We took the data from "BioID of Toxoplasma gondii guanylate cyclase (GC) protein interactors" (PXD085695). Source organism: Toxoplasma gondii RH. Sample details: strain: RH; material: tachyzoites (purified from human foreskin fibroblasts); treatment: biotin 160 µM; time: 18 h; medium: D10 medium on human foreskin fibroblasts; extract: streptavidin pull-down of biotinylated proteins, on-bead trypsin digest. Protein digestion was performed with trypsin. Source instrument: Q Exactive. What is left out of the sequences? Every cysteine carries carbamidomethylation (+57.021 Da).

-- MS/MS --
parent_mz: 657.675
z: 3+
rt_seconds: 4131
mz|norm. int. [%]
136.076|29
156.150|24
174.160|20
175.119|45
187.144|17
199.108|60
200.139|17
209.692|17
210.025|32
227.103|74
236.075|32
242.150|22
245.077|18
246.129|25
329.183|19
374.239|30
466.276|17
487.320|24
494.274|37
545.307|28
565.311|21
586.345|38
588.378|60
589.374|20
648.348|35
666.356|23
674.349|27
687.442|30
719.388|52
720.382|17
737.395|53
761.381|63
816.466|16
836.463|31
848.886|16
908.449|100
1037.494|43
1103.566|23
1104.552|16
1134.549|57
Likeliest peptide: AALQAGQEVGDDEVTINIK (fairly confident)
PTMs: none; Chemical formula: C83H139N23O32; Monoisotopic mass: 1969.9956 Da; Intensity explained: 24%; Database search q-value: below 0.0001; Protein: Eukaryotic translation initiation factor 2 subunit 1 (BN1205_097260, B9PII8); Taxon: Toxoplasma gondii
Assignments: 329.183 = int TIN, 374.239 = y3, 487.320 = y4, 494.274 = b6-H2O, 588.378 = y5, 687.442 = y6, 908.449 = b10-NH3, 1103.566 = y10
Likely also present: AATHLATAVPEFSEELQR, 3+, precursor 657.34. Ions: 175.119 = y1, 545.307 = y4, 565.311 = b6, 666.356 = b7, 674.349 = y5, 737.395 = b8, 761.381 = y6, 836.463 = b9, 1037.494 = y8, 1134.549 = y9